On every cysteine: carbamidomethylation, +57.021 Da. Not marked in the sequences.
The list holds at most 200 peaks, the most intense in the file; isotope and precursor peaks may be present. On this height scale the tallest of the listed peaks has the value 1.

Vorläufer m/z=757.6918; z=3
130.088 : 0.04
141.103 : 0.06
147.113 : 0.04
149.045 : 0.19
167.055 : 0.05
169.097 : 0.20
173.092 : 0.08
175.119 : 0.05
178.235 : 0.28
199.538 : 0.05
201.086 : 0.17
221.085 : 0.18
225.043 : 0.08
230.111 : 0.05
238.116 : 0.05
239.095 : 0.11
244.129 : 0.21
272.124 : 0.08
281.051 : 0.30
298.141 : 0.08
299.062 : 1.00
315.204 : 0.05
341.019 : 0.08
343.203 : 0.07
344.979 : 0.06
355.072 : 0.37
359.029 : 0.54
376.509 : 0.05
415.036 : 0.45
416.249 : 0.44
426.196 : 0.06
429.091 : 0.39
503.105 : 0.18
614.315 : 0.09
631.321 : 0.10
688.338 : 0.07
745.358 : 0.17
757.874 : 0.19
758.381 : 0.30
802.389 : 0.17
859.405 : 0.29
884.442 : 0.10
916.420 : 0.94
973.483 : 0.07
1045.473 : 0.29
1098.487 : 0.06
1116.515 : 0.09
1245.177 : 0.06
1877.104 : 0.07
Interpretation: TAAVAEAAAGAAEAAEGGGGGGGGEVGR (prob. 99%)
Chemical formula: C90H147N31O38 | Calculated monoisotopic mass: 2270.0523 Da | Intensity explained: 32% | Cleavages seen: 14 of 27 | Protein: Uncharacterized protein LOC113503803 (LOC113503803, A0A7E5WLZ4) | Organism: Trichoplusia ni | Precursor neutral mass: 2270.054 Da
Annotation:
  173.09 b2
  175.12 y1
  244.13 b3
  272.12 internal AEA
  315.20 a4
  343.20 b4
  614.32 b7
  631.32 y7
  688.34 y8
  745.36 y9
  802.39 y10
  859.41 y11
  884.44 b11
  916.42 y12
  1045.47 y13
  1098.49 y14-18
  1116.52 y14

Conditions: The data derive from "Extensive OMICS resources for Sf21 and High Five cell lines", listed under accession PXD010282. Organisms in this study: Spodoptera frugiperda and Trichoplusia ni. Experimental condition: strain: High Five; material: cells; extract: tryptic peptides, high pH reversed-phase prefractionated; method: MaxQuant Andromeda peak list, HCD FTMS. The digestion used trypsin. Processing: isotope clusters collapsed and converted to charge 1; other peaks left as measured.